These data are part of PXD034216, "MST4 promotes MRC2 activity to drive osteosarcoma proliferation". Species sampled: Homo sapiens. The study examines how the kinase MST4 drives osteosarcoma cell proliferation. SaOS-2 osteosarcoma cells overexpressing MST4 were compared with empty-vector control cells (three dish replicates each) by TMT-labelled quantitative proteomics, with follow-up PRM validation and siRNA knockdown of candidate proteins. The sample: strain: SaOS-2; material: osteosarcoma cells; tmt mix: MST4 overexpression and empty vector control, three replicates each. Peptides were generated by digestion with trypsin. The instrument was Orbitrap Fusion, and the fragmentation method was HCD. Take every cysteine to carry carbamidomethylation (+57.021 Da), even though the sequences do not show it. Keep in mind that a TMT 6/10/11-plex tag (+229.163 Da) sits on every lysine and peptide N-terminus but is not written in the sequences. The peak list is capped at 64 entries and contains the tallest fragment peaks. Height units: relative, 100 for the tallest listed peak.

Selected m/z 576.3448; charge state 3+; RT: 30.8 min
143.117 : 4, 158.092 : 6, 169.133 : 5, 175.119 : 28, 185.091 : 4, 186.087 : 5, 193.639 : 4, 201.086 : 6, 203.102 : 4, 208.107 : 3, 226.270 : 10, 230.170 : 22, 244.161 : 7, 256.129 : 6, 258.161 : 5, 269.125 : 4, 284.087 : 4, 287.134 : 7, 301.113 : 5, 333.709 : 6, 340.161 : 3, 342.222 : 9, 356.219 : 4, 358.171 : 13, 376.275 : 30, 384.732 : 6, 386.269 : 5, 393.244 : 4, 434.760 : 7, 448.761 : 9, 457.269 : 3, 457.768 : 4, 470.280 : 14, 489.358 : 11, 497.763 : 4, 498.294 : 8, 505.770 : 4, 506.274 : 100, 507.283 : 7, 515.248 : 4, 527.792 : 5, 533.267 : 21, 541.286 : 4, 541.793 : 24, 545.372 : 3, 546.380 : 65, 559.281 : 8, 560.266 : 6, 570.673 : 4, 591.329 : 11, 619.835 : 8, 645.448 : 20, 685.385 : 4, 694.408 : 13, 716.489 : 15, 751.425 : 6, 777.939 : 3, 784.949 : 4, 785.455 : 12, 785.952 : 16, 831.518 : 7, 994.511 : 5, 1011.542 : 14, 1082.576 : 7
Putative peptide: REPVGQDAVGLK - confident, 99%
Calculated monoisotopic mass: 1726.0143 Da
Share of listed intensity explained: 61%
Source protein: Neurogenic locus notch homolog protein 2 (NOTCH2, Q04721)
Species: Homo sapiens
Measured neutral mass: 1726.013 Da
Order not shown by the fragments: P3-V4
What each peak is: 158.09 internal GQ-CO, 186.09 internal GQ, 193.64 b_1^2, 230.17 cleaved tag, 258.16 b_2^2, 301.11 internal GQD, 356.22 b_4^2, 376.28 y_1, 384.73 b_5^2, 386.27 b_1, 448.76 b_6^2, 489.36 y_2, 497.76 b_7-NH3^2, 506.27 b_7^2, 541.79 b_8^2, 546.38 y_3, 570.67 precursor-NH3^3, 591.33 b_9^2, 619.84 b_10^2, 645.45 y_4, 694.41 b_4-NH3, 716.49 y_5, 751.43 b_5-NH3, 831.52 y_6, 994.51 b_7-NH3, 1011.54 b_7, 1082.58 b_8